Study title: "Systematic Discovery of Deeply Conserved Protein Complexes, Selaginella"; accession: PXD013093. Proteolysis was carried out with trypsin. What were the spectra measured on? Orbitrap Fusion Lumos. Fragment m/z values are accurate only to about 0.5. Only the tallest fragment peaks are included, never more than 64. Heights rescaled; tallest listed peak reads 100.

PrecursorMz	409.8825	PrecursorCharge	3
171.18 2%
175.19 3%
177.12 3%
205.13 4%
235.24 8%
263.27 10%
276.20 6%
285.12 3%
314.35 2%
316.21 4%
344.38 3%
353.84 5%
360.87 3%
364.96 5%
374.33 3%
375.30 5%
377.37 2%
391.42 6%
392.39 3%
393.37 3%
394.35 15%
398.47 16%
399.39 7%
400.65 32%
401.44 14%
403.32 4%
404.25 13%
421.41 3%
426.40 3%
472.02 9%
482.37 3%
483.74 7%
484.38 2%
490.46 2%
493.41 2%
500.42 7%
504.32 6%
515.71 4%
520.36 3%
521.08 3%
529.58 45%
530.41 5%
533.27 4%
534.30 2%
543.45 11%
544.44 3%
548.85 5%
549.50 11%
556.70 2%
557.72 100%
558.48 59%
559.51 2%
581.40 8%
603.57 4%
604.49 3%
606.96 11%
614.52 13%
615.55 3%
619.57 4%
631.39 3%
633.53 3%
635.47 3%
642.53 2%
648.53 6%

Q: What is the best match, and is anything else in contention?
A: LGDTLTHDISR (secure, 99%)

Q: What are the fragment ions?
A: 171.18 is b2 | 175.19 is y1 | 375.30 is y3 | 404.25 is parent-H2O+++ | 472.02 is y8++ | 529.58 is y9++ | 557.72 is y10++

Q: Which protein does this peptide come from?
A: Uncharacterized protein (SELMODRAFT_165537, D8QV32), residues 134 to 144 (not unique: other genes encoding it, 1).

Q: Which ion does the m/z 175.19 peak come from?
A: The signal at m/z 175.19 is annotated y1: the last residue (R), charge 1+.

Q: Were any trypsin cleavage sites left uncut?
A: No.